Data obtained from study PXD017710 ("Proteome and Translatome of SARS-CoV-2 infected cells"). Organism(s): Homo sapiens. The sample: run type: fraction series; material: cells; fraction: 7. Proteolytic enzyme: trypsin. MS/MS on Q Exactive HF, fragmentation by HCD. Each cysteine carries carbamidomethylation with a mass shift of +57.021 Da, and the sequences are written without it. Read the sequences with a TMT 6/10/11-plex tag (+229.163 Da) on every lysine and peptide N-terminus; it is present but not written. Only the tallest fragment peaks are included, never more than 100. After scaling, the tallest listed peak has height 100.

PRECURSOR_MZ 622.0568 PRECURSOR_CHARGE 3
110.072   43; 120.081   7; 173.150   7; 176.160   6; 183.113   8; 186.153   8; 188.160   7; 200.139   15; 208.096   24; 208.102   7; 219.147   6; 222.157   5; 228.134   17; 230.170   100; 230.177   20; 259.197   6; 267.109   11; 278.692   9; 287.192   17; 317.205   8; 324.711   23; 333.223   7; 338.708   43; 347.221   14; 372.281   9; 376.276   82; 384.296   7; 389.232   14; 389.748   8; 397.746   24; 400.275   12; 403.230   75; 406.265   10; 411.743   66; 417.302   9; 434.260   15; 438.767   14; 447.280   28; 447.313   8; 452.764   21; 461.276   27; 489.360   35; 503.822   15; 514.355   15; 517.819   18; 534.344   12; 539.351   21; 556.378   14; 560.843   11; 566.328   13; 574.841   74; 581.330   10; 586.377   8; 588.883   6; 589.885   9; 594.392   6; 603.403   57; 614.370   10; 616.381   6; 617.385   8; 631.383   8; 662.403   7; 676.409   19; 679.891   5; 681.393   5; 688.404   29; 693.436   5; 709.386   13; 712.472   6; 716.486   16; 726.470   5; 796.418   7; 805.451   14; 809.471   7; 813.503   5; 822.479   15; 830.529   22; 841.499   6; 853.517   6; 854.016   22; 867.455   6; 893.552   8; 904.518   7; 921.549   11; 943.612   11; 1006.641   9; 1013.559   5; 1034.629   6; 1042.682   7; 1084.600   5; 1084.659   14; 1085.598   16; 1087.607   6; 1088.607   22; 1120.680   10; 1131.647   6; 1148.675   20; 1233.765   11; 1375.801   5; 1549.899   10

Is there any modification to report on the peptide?
No reportable modification.

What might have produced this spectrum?
GIRHEVININLK, high

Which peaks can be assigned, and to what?
immonium H 110.07, internal IN-CO 200.14, internal IN 228.13, whole tag 230.17, a1 259.20, internal HE 267.11, b3(2+) 278.69, b1 287.19, b4-NH3(2+) 338.71, b4(2+) 347.22, a2 372.28, y1 376.28, b2 400.28, b5-NH3(2+) 403.23, b5(2+) 411.74, b6-NH3(2+) 452.76, b6(2+) 461.28, y2 489.36, b7(2+) 517.82, b3-NH3 539.35, b3 556.38, b8-NH3(2+) 566.33, b8(2+) 574.84, y3 603.40, p-NH3(3+) 616.38, b9(2+) 631.38, b4-NH3 676.41, b10-NH3(2+) 679.89, b10(2+) 688.40, b4 693.44, y4 716.49, b5-NH3 805.45, y5-NH3 813.50, b5 822.48, y5 830.53, a6 893.55, b6-NH3 904.52, b6 921.55, y6 943.61, a7 1006.64, b7 1034.63, y7 1042.68, a8 1120.68, b8-NH3 1131.65, b8 1148.68, b10 1375.80

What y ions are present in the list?
y1, y2, y3, y4, y5, y6 and y7.

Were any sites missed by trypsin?
Yes: after R3 (1 in all).

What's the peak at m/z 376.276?
Peak at m/z 376.276, assigned y1: the last residue (K), charge 1+.